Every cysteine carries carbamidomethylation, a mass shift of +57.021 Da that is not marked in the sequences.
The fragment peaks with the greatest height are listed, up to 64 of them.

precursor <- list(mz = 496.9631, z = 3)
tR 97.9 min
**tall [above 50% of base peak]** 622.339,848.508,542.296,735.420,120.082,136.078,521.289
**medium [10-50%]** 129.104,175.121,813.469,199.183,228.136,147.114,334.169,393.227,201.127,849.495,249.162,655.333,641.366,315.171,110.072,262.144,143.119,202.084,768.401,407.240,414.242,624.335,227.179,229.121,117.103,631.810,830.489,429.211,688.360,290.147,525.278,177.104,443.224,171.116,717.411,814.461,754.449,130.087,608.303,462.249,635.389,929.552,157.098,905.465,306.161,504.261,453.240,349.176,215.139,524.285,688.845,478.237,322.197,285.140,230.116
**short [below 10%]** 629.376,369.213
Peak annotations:
ion	m/z
F immonium	120.082
y1+	175.121
internal LL-CO	199.183
internal SN	202.084
internal LT	215.139
internal LL	227.179
b2+	228.136
internal TQ	230.116
b3+	315.171
y3+	393.227
b4+	429.211
y4-NH3+	504.261
y4+	521.289
b5-H2O+	524.285
b5-NH3+	525.278
b5+	542.296
y5+	622.339
b6-NH3+	624.335
b6+	641.366
y6-H2O+	717.411
y6+	735.420
b7+	754.449
y7-H2O+	830.489
y7+	848.508
y8-H2O+	929.552
Interpretation: VQSNIVLLTQAFR (prob. 99%)
Molecular formula: C67H113N19O19; Theoretical neutral mass: 1487.8460 Da; Precursor error: +14.4 ppm; Explained intensity: 52%; Bonds covered: 10 of 12; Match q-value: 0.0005; Taxon: Homo sapiens; Measured neutral mass: 1487.867 Da; Peptide ends: one end was not made by the enzyme

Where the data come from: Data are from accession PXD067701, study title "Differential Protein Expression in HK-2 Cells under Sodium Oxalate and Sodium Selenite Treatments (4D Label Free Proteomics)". The biological material was derived from Homo sapiens. Conditions of this sample: strain: HK-2; material: cells. Cleavage enzyme: trypsin. Precursors were fragmented using HCD; instrument: Q Exactive.